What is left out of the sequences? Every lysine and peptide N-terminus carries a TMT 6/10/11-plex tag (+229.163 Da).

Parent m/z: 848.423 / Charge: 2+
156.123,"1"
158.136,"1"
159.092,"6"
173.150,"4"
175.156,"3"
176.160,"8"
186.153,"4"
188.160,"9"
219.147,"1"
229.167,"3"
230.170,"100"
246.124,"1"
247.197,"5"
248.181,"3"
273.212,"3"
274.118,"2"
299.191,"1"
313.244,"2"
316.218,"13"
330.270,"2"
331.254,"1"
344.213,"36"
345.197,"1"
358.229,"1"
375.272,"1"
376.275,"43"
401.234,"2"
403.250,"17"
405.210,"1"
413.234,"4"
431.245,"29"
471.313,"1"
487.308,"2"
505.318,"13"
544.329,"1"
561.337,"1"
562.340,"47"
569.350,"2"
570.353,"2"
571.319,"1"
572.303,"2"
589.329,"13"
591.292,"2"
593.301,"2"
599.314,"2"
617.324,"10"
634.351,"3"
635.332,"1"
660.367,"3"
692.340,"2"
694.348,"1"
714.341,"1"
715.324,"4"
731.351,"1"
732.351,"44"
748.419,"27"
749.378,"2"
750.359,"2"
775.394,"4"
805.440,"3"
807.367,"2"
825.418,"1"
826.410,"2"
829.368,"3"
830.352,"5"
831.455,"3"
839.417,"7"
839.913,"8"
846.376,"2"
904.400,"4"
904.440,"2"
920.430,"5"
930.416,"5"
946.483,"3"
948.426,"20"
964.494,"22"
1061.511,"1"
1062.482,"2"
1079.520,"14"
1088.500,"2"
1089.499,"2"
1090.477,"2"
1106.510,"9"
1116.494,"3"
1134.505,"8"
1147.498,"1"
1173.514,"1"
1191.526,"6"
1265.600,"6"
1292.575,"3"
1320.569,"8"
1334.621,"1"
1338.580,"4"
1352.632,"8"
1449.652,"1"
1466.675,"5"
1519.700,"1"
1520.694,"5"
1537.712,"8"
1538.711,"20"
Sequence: NSWDDTWGEK (near certain, 99%)
Modified residues: only the fixed ones
Formula: C70[13C]8H112N16[15N]2O24
Explained intensity: 78%
Backbone bonds with an ion: 8 of 9
Source protein: RH39096p (CtsK2, A1ZAU4)
Protein positions: 388-397
Taxon: Drosophila melanogaster
Neutral mass: 1694.831 Da
Order taken from the database: D5-T6
Peak assignments: cleaved tag (230.170), y3 (562.340), b4 (732.351), y1 (376.275), b1 (344.213), b2 (431.245), y4 (748.419), y6 (964.494), b6 (948.426), a2 (403.250), y7 (1079.520), a1 (316.218), y2 (505.318), a3 (589.329), b3 (617.324), a7 (1106.510), b9 (1320.569), p-NH3^2 (839.913), y9 (1352.632), b7 (1134.505), p-H2O^2 (839.417), y8 (1265.600), b8 (1191.526), imm. W (159.092), a6 (920.430), b6-H2O (930.416), b5-NH3 (830.352), b2-H2O (413.234), b4-NH3 (715.324), b5-H2O (829.368), a9 (1292.575), y5-H2O (831.455), y6-H2O (946.483), b7-H2O (1116.494), b3-H2O (599.314), int SW (274.118), y2-H2O (487.308), y7-H2O (1061.511), b4-H2O (714.341), b8-H2O (1173.514), int SW-CO (246.124), y3-H2O (544.329), y9-H2O (1334.621)

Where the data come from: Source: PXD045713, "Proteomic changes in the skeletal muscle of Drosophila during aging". Source species: Drosophila melanogaster. Sample conditions: run type: fraction series; strain: w1118; material: thorax (skeletal muscle), male; mixed conditions: age 1 week and 8 weeks; fraction: 11. The protease here was trypsin. Acquisition details: instrument Orbitrap Fusion, fragmentation HCD.